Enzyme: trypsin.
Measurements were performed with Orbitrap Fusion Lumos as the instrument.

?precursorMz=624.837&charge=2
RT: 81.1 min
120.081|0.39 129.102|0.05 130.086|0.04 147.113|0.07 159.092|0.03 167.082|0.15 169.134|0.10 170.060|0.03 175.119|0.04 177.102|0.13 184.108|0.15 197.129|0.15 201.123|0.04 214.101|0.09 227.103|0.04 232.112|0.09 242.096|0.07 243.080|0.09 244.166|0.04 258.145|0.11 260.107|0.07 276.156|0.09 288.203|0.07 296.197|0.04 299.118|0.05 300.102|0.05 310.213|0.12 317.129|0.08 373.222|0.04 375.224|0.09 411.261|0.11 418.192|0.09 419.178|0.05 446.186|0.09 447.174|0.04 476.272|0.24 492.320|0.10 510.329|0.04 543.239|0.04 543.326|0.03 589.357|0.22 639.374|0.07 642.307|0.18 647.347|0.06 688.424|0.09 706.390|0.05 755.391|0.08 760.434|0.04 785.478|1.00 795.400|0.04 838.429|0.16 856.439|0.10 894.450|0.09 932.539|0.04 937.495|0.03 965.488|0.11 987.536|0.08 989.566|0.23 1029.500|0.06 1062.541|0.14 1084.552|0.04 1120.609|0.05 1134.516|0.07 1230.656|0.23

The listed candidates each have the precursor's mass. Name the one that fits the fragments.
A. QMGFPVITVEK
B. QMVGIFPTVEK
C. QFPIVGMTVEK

It is A, QMGFPVITVEK. The counts of b and y ions that match are 12 for A, 7 for B and 5 for C.

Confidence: 99%
Marked peaks:
120.08  immonium F
129.10  y1-H2O
130.09  y1-NH3
147.11  y1
169.13  internal-PV-CO
197.13  internal-PV
201.12  internal-TV
232.11  a2
242.10  b2-H2O
243.08  b2-NH3
258.15  y2-H2O
260.11  b2
276.16  y2
299.12  b3-H2O
300.10  b3-NH3
310.21  internal-PVI
317.13  b3
375.22  y3
411.26  internal-PVIT
446.19  b4-H2O
447.17  b4-NH3
476.27  y4
510.33  internal-PVITV
543.24  b5-H2O
589.36  y5
639.37  internal-PVITVE
642.31  b6-H2O
688.42  y6
755.39  b7-H2O
785.48  y7
856.44  b8-H2O
932.54  y8
989.57  y9
1084.55  b10-H2O
1120.61  y10
Likely interfering peptide: WPAGMYGLPTR (2+), giving y1 175.12, y3 373.22, y5 543.33, y6 706.39, y8 894.45, y9 965.49, y10 1062.54